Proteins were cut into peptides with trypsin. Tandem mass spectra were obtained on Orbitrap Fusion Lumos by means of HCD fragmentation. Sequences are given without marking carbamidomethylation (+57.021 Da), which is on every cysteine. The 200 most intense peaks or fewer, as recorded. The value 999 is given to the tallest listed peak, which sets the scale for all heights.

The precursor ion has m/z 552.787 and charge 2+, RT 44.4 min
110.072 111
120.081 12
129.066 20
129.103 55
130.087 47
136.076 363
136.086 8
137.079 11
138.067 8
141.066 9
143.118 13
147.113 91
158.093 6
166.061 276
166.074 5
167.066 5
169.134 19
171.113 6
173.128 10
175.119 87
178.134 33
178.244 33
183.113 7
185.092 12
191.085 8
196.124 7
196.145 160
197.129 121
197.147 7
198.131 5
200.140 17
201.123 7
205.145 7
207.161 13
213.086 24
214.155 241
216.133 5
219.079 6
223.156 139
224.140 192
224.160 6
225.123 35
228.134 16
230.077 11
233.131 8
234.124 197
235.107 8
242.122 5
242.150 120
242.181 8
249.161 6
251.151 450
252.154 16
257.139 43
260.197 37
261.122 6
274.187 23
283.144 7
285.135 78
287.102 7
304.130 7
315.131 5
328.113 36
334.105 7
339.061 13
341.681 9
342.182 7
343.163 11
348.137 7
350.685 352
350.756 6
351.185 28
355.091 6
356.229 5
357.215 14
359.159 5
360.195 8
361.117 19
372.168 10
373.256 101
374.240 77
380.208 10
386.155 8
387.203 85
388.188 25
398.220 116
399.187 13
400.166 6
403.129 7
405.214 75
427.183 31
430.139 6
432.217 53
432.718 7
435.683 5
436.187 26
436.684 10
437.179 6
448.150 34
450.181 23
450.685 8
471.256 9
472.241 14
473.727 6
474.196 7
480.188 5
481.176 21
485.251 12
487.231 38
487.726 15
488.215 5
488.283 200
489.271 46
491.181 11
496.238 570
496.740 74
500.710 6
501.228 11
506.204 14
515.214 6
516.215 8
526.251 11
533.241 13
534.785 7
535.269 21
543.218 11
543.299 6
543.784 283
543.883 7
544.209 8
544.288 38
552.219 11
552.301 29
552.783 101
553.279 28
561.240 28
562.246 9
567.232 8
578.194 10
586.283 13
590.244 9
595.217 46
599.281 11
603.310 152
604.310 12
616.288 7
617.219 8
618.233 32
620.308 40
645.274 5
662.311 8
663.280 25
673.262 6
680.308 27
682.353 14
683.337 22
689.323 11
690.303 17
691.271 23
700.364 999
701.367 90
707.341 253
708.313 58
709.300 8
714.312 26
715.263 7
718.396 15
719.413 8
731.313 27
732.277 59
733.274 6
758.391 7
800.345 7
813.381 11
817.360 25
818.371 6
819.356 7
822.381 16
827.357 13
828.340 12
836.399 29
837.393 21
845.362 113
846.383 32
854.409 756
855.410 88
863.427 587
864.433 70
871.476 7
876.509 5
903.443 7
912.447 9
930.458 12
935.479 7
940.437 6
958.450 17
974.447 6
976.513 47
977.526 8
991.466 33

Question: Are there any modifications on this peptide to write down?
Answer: No, none to report.

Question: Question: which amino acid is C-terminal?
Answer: That is arginine (R).

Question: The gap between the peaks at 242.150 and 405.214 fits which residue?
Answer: Gap of 163.064 observed, consistent with residue mass 163.063 for tyrosine (Y).

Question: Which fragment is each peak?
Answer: y1 at 175.119; y2 at 274.187; y3 at 373.256; y4 at 488.283; y5 at 603.310; y6 at 700.364; y6++ at 350.685; y7 at 863.427; y7++ at 432.217; y8 at 976.513; b2 at 242.150; b3 at 405.214; b8 at 930.458; y1-NH3 at 158.093; y3-NH3 at 356.229; y4-NH3 at 471.256; y5-NH3 at 586.283; y6-H2O at 682.353; y6-NH3 at 683.337; y6-H2O++ at 341.681; b2-H2O at 224.140; b2-NH3 at 225.123; b3-H2O at 387.203; b3-NH3 at 388.188; b5-H2O at 599.281; b6-H2O at 714.312; b7-H2O at 813.381; b8-H2O at 912.447; a2 at 214.155; p-H2O++ at 543.784; internal PD-CO at 185.092; internal PD at 213.086; internal YP-CO at 233.131; internal YP at 261.122; internal PDD at 328.113; internal PDDV at 427.183; internal YPDD at 491.181; internal PDDVV at 526.251; Y immonium at 136.076; Y immonium M+1 at 137.079; y6-H2O++ M+1 at 342.182; y6++ M+1 at 351.185; y7++ M+1 at 432.718; p-H2O++ M+1 at 544.288; y5 M+1 at 604.310; y6 M+1 at 701.367; y7 M+1 at 864.433

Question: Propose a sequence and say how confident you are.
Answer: QLYPDDVVR
Confidence: firm
Competing matches: none

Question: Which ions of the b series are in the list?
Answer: b2, b3 and b8.

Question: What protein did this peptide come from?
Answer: Acetyl-CoA carboxylase, biotin carboxyl carrier protein (Moth_1525, Q2RIA5), residues 117 to 125; the same sequence is also encoded elsewhere (other genes: 1).

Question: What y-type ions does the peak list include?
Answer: y1, y2, y3, y4, y5, y6, y7 and y8.

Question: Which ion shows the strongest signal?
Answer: Ion y6 is the peak at m/z 700.364: the last 6 residues (PDDVVR), charge 1+.